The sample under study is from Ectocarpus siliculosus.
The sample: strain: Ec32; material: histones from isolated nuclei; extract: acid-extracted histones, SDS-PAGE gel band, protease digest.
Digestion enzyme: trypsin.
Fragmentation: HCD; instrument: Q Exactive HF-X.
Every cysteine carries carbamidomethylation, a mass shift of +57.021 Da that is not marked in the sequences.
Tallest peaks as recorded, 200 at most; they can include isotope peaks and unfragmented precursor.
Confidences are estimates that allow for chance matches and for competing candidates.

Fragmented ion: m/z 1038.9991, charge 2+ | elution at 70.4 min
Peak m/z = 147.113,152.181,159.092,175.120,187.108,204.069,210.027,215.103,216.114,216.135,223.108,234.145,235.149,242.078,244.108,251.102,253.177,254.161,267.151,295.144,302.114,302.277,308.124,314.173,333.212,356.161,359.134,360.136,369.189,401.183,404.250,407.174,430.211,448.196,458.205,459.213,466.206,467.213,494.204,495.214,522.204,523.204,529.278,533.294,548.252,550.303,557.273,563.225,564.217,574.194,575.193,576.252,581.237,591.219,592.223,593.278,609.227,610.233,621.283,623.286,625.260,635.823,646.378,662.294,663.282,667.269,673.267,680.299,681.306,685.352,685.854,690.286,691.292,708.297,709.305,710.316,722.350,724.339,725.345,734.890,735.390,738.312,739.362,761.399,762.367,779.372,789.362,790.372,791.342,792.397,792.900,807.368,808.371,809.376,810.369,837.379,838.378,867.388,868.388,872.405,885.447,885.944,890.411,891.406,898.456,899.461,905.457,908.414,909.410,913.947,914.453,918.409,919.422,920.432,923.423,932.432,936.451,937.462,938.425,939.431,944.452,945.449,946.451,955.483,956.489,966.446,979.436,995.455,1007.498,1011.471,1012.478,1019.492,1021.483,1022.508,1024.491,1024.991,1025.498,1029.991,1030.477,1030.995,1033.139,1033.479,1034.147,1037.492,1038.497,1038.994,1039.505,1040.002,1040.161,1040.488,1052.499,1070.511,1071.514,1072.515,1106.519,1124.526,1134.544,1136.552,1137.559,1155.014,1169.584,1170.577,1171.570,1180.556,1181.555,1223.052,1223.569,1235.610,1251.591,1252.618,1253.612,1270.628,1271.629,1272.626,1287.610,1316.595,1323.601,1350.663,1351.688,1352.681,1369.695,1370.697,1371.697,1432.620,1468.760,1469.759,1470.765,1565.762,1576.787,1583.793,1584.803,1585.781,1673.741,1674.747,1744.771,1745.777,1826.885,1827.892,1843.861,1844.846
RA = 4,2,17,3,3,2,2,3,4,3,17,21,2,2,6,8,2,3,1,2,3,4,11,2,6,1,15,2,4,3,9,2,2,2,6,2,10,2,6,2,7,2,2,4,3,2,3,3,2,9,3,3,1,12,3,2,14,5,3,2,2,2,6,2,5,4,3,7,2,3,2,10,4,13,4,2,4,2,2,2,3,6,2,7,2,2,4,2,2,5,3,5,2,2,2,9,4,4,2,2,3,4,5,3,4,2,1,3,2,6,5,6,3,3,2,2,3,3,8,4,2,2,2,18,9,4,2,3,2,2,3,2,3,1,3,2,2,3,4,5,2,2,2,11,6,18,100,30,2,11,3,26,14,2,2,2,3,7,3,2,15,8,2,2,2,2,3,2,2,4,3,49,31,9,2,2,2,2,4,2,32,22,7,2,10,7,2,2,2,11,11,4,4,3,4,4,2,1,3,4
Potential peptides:
  SYGWDVVTVDGHDLEAVSK | near certain, 99%
PTMs: none | Chemical formula: C92H137N23O32 | Calculated monoisotopic mass: 2075.9800 Da | Intensity explained: 62% | Bond coverage: 17 of 18 | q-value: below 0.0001 | Species: Ectocarpus siliculosus | Neutral mass: 2075.984 Da | Stretches of unproven order: S1-Y2
Marked peaks: y1 (147.113) | W immonium (159.092) | int. VS (187.108) | int. DV (215.103) | int. GW-CO (216.114) | y2-H2O (216.135) | a2 (223.108) | y2 (234.145) | y2+i (235.149) | int. GW (244.108) | b2 (251.102) | int. WD (302.114) | b3 (308.124) | int. DVV (314.173) | y3 (333.212) | int. GWD (359.134) | int. GWD+i (360.136) | int. WDV (401.183) | y4 (404.250) | int. YGW (407.174) | int. GWDV (458.205) | int. GWDV+i (459.213) | a4 (466.206) | a4+i (467.213) | b4 (494.204) | y5 (533.294) | a5 (581.237) | b5-H2O (591.219) | b5-H2O+i (592.223) | b5 (609.227) | b5+i (610.233) | y12^2 (635.823) | y6 (646.378) | a6 (680.299) | a6+i (681.306) | y13^2 (685.352) | y13^2+i (685.854) | b6-H2O (690.286) | b6-H2O+i (691.292) | b6 (708.297) | b6+i (709.305) | y14^2 (734.890) | y14^2+i (735.390) | y7 (761.399) | a7 (779.372) | b7-H2O (789.362) | b7-H2O+i (790.372) | y15^2 (792.397) | y15^2+i (792.900) | b7 (807.368) | b7+i (808.371) | b7+2i (809.376) | b15^2 (837.379) | y16^2 (885.447) | y16^2+i (885.944) | b8-H2O (890.411) | b8-H2O+i (891.406) | y8 (898.456) | y8+i (899.461) | b8 (908.414) | b8+i (909.410) | y17^2 (913.947) | y17^2+i (914.453) | y9-H2O (937.462) | y9 (955.483) | y9+i (956.489) | p-H2O^2 (1029.991) | p-NH3^2 (1030.477) | p^2 (1038.994) | y10-H2O (1052.499) | y10 (1070.511) | y10+i (1071.514) | y10+2i (1072.515) | y11 (1169.584) | y11+i (1170.577) | y12-H2O (1252.618) | y12-H2O+i (1253.612) | y12 (1270.628) | y12+i (1271.629) | y12+2i (1272.626) | b12 (1316.595) | y13-H2O (1351.688) | y13-H2O+i (1352.681) | y13 (1369.695) | y13+i (1370.697) | y13+2i (1371.697) | y14 (1468.760) | y14+i (1469.759) | y14+2i (1470.765) | y15-H2O (1565.762) | y15 (1583.793) | y15+i (1584.803) | b15 (1673.741) | b15+i (1674.747) | b16 (1744.771) | b16+i (1745.777) | y17 (1826.885) | y17+i (1827.892) | b17 (1843.861)